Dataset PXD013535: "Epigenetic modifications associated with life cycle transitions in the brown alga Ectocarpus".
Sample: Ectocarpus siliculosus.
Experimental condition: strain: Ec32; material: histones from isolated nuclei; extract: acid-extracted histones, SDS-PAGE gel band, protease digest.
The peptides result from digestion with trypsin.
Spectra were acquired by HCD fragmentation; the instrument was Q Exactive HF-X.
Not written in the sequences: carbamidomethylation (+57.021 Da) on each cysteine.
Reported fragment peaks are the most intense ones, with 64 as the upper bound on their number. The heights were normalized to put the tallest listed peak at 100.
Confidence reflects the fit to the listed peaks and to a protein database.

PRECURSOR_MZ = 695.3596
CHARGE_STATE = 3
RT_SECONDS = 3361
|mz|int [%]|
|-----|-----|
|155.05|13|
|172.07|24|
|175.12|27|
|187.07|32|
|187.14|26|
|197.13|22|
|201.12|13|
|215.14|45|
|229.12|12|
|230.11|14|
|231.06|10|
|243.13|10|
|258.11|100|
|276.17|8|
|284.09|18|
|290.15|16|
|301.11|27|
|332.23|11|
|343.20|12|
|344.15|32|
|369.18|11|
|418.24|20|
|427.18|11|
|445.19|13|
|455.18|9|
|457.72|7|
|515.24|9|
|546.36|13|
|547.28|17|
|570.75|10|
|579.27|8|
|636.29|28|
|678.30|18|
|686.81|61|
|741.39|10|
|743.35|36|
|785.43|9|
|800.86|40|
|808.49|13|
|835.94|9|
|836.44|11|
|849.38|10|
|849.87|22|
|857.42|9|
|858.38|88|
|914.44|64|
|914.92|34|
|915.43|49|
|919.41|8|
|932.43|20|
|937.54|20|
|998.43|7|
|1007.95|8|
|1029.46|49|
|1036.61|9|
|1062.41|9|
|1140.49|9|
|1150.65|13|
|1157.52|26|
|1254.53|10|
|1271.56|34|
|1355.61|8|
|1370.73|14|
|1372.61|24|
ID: GNELTAQGYNVEYVTIGKK (very strong)
Modified residues: none
Chemical formula: C92H146N24O31
Calculated monoisotopic mass: 2083.0586 Da
Precursor mass error: -0.8 ppm
Cleavages seen: 11 of 18
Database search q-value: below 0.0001
Species: Ectocarpus siliculosus
Ions assigned:
155.05	b2-17
172.07	b2
284.09	b3-17
301.11	b3
332.23	y3
546.36	y5
741.39	y13-17(2+)
785.43	y14(2+)
808.49	y7
835.94	y15(2+)
836.44	y15(2+)+i
937.54	y8
1036.61	y9
1150.65	y10
1370.73	y12
Probable co-eluting peptide: AGEIDDLTNQDGYFEKDR [z=3] - y1 175.12, b3 258.11, y2 290.15, y3 418.24, y4 547.28, y6 857.42, y7 914.44, y8 1029.46, y9 1157.52, y10 1271.56, y11 1372.61